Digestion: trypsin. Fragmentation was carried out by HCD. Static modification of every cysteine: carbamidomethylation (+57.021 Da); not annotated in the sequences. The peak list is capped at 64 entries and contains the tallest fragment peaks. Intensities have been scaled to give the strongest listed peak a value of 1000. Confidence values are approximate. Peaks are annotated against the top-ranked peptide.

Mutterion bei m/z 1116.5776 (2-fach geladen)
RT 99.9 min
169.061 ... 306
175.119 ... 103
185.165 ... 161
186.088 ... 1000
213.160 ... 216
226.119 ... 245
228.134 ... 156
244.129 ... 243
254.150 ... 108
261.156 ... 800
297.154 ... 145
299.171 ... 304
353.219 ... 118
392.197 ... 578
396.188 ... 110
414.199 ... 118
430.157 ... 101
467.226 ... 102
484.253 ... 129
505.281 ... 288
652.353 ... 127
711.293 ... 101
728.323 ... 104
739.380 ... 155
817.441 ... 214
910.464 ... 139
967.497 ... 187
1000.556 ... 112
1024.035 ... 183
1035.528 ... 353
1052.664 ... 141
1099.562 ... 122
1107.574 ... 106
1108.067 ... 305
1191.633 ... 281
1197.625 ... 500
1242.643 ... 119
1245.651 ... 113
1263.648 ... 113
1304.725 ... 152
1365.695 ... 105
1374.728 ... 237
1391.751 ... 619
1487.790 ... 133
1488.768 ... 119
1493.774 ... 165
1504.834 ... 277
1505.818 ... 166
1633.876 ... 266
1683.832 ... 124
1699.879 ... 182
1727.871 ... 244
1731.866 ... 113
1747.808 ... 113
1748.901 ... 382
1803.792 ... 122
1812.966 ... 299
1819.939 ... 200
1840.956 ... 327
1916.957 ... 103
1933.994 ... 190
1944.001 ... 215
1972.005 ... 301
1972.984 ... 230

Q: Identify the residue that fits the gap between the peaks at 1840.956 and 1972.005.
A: The gap amounts to 131.049; the matching residue is methionine (M) at residue mass 131.040.

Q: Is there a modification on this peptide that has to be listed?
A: None to report.

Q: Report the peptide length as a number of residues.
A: The peptide has 20 residues.

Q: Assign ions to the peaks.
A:
m/z 261.156: y2
m/z 392.197: y3
m/z 505.281: y4
m/z 652.353: y5
m/z 739.380: y6
m/z 1035.528: y9
m/z 1191.633: y10
m/z 1304.725: y11
m/z 1391.751: y12
m/z 1504.834: y13
m/z 1633.876: y14
m/z 817.441: y14^2
m/z 1748.901: y15
m/z 1819.939: y16
m/z 910.464: y16^2
m/z 1933.994: y17
m/z 967.497: y17^2
m/z 1024.035: y18^2
m/z 186.088: b2
m/z 299.171: b3
m/z 484.253: b5
m/z 728.323: b7
m/z 1197.625: b11
m/z 1493.774: b14
m/z 1727.871: b16
m/z 1840.956: b17
m/z 1972.005: b18
m/z 244.129: y2-17
m/z 1374.728: y12-17
m/z 1731.866: y15-17
m/z 1916.957: y17-17
m/z 169.061: b2-17
m/z 396.188: b4-17
m/z 467.226: b5-17
m/z 711.293: b7-17
m/z 1699.879: a16
m/z 1812.966: a17
m/z 1944.001: a18
m/z 1107.574: precursor-18^2
m/z 1108.067: precursor-17^2
m/z 228.134: int. LN
m/z 297.154: int. PAQ
m/z 414.199: int. LNAD
m/z 430.157: int. NADE

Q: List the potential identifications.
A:
#1 GQLNADEISLRPAQSFLMNK | firm, 99%

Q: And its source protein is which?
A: Eukaryotic translation initiation factor 4 gamma 2 (Eif4g2, Q62448), residues 464 to 483.

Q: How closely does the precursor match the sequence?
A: The error is +1.7 ppm relative to the theoretical m/z of 1116.5757.

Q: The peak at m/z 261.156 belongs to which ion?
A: The signal at m/z 261.156 corresponds to y2, namely the last 2 residues (NK), charge 1+.

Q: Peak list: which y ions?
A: y2, y3, y4, y5, y6, y9, y10, y11, y12, y13, y14, y15, y16, y17 and y18.